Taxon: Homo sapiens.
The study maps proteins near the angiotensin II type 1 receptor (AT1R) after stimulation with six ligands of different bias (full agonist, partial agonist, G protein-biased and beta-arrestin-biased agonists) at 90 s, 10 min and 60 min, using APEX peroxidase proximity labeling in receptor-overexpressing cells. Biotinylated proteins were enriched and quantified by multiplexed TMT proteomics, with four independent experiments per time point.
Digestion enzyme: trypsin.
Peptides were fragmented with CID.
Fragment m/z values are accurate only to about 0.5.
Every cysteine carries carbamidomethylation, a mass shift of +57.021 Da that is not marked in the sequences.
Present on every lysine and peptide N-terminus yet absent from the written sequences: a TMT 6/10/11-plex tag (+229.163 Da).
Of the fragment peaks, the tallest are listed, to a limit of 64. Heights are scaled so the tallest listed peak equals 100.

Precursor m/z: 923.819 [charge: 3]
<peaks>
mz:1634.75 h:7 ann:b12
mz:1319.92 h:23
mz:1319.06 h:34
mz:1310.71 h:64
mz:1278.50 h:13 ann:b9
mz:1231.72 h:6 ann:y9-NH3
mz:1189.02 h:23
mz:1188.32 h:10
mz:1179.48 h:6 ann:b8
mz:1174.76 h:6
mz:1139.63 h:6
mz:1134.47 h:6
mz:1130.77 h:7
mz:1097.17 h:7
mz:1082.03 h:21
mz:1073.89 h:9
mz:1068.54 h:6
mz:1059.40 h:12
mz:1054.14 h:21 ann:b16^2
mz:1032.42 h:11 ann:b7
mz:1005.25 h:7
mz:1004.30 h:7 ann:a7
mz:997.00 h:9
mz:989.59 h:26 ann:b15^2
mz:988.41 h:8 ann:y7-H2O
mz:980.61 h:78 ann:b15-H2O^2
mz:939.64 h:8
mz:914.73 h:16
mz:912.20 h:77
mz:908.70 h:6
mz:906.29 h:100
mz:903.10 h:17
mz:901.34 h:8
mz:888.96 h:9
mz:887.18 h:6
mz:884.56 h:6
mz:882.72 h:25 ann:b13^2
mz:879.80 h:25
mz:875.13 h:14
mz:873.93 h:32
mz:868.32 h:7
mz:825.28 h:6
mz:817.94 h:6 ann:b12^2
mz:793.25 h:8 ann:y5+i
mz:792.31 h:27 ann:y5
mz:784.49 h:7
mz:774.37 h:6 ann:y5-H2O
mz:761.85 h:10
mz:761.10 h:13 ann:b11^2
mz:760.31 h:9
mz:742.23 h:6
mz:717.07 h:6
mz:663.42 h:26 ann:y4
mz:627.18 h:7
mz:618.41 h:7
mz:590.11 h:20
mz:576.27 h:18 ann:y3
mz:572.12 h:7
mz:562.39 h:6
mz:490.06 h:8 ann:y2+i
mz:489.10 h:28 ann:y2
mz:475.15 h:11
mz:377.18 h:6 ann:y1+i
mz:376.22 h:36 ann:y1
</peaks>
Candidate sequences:
1. QLDQCSAFVNEIETIESSLK (confidence 0.99)
Theoretical neutral mass: 2768.4308 Da
Bonds covered: 11 of 19
Source protein: Utrophin (UTRN, P46939)
Location: 1055-1074
Measured neutral mass: 2768.435 Da
Stretches of unproven order: Q1-A7, N10-E11, T14-I15